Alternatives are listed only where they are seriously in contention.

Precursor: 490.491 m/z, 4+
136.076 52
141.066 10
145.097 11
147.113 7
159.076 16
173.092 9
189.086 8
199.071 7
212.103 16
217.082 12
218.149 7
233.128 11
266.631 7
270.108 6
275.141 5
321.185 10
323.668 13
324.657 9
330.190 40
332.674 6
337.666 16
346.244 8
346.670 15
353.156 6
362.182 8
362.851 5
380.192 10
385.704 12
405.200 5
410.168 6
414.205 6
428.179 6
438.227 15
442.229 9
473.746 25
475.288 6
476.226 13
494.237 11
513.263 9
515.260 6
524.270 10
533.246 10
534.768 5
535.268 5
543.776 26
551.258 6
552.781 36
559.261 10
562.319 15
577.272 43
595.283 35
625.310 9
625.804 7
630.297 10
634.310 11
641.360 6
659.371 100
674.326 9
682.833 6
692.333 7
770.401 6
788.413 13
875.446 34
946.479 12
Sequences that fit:
1. ELHNTPYGTASEPSEKAK - very high, 99%
Calculated monoisotopic mass: 1957.9381 Da
Share of listed intensity explained: 83%
Cleavages seen: 15 of 17
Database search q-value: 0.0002
Protein: BTB/POZ domain-containing protein KCTD5 (KCTD5, Q9NXV2)
Position in protein: 208-225
Protein's organism: Homo sapiens
Observed mass: 1957.935 Da
Order taken from the database: E1-H3
Peak assignments:
- 147.113: y1
- 218.149: y2
- 346.244: y3
- 475.288: y4
- 562.319: y5
- 659.371: y6
- 330.190: y6(2+)
- 788.413: y7
- 875.446: y8
- 438.227: y8(2+)
- 946.479: y9
- 473.746: y9(2+)
- 524.270: y10(2+)
- 552.781: y11(2+)
- 634.310: y12(2+)
- 682.833: y13(2+)
- 380.192: b3
- 494.237: b4
- 595.283: b5
- 692.333: b6
- 346.670: b6(2+)
- 641.360: y6-H2O
- 321.185: y6-H2O(2+)
- 770.401: y7-H2O
- 385.704: y7-H2O(2+)
- 515.260: y10-H2O(2+)
- 543.776: y11-H2O(2+)
- 625.310: y12-H2O(2+)
- 625.804: y12-NH3(2+)
- 362.182: b3-H2O
- 476.226: b4-H2O
- 577.272: b5-H2O
- 674.326: b6-H2O
- 337.666: b6-H2O(2+)
- 141.066: int(GT-H2O)
- 145.097: int(TA-CO)
- 159.076: int(GT)
- 173.092: int(TA)
- 189.086: int(SE-CO)
- 199.071: int(SE-H2O)
- 217.082: int(SE)
- 353.156: int(HNT)
- 442.229: int(PSEK)
- 513.263: int(PSEKA)
- 136.076: Imm-Y

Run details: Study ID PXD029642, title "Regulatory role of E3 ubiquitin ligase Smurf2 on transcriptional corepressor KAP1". The biological source of the sample is Homo sapiens. Conditions of this sample: strain: HEK293T; material: cells; genotype: FLAG-KAP1 overexpression. Proteolysis: trypsin. Spectra were acquired by HCD fragmentation; the instrument was Q Exactive.